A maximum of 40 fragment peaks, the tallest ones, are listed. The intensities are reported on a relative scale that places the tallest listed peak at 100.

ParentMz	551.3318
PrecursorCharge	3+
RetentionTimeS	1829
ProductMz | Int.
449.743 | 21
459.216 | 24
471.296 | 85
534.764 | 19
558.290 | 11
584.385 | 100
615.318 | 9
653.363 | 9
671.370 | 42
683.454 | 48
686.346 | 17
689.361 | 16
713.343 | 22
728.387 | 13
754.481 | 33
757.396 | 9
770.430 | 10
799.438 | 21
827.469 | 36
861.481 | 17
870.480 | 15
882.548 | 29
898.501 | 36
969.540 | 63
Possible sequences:
1. VLKDGSAVGAAVLGVPAK, 90%
Modifications: none; Chemical formula: C74H130N20O22; Theoretical neutral mass: 1650.9669 Da; Precursor mass error: +4.1 ppm; Bond coverage: 7 of 17; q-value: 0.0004; Neutral mass: 1650.974 Da; Order not fixed by the main ion series: V1-A7, G14-K18
Explained peaks:
y5: 471.296
y6: 584.385
b7-18: 653.363
b7: 671.370
y7: 683.454
y8: 754.481
b8: 770.430
b9: 827.469
y10: 882.548
b10: 898.501
b11: 969.540

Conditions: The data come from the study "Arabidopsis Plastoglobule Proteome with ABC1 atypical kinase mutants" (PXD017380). In terms of species, the sample is from Arabidopsis thaliana. Digestion of the proteins employed trypsin. Instrument used: Q Exactive.